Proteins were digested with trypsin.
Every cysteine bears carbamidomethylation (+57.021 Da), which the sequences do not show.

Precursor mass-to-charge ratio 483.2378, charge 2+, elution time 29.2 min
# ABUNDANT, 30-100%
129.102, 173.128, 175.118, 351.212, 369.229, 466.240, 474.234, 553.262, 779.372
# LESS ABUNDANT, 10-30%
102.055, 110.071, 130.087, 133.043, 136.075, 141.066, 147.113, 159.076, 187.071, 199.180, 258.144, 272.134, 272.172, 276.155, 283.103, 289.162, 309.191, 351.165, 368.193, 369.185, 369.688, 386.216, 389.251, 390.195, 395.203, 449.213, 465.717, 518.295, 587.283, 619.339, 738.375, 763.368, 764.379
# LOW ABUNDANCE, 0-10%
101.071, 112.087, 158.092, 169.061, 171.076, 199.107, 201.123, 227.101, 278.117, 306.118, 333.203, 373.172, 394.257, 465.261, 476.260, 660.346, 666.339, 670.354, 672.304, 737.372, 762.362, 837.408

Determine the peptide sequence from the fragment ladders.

Precursor at m/z 483.2378 and 2+, hence neutral mass 964.461 Da.

Reading the y ions from the C-terminus, with water plus a proton (19.018) as the start:
y1 147.113: +128.095 = K
y2 276.155: +129.042 = E
y3 390.195: +114.040 = N
y4 553.262: +163.067 = Y
y5 666.339: +113.077 = L/I
y7 837.408: +171.069 = possibly G + N (order not shown)
How far from the last y ion to MH+? 128.06 = Q

What the steps support is Q<gap 171.069>LYNEK; they leave the rest open. Read L as L or I.

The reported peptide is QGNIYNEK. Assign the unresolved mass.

- GN: calculated 171.064, observed 171.069
Whole peptide: calculated 964.461 Da, measured 964.461.

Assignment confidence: 0.99
Identified fragments:
mz,ion
101.071,a1
102.055,immonium E
129.102,y1-H2O
130.087,y1-NH3
136.075,immonium Y
147.113,y1
158.092,a2
169.061,b2-NH3
258.144,y2-H2O
272.134,a3
276.155,y2
283.103,b3-NH3
373.172,y3-NH3
390.195,y3
395.203,b4-H2O
474.234,precursor-H2O++
553.262,y4
666.339,y5
672.304,b6-H2O
763.368,y6-NH3
837.408,y7